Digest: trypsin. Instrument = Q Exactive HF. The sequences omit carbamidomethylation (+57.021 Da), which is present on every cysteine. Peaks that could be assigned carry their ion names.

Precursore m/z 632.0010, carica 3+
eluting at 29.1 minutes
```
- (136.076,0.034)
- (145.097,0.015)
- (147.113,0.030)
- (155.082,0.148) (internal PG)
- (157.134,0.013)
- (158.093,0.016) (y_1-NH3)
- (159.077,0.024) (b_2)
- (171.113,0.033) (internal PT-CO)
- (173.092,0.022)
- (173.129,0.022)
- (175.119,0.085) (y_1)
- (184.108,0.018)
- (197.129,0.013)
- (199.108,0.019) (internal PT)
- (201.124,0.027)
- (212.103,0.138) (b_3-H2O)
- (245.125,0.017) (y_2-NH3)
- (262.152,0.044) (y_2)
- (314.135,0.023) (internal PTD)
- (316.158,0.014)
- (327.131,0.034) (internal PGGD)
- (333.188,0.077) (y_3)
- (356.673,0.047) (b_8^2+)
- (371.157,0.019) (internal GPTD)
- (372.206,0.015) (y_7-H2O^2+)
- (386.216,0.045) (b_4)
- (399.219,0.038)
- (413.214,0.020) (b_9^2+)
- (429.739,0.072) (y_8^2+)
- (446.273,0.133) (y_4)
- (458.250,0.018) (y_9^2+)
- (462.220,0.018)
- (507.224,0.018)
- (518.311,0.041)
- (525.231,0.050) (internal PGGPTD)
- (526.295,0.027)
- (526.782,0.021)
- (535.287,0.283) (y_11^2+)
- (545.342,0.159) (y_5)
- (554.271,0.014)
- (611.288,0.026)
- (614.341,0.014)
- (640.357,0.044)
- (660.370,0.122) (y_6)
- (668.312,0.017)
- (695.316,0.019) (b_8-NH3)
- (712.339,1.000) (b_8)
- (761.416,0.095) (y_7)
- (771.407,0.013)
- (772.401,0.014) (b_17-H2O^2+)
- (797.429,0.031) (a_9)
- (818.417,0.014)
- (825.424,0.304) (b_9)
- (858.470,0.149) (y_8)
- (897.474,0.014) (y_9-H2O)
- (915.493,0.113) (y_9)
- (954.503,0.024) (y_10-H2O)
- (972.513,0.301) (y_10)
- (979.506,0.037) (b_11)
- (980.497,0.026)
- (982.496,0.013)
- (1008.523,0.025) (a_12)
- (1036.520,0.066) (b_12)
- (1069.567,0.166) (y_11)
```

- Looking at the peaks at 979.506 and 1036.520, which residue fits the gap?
  It works out to 57.014, which fits glycine (G) (residue mass 57.021).

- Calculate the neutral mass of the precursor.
  The neutral mass is 1892.981 Da, from (m/z − 1.00728) × 3.

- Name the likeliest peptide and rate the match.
  TGARPGGDIPGGPTDVLASR
How sure: 99%
Alternative assignments: none in contention

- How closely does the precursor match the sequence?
  The calculated m/z equals 631.9974; accordingly, the error equals +5.7 ppm.

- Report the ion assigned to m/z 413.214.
  The peak at m/z 413.214 comes from b_9^2+, that is, the first 9 residues (TGARPGGDI), charge 2+.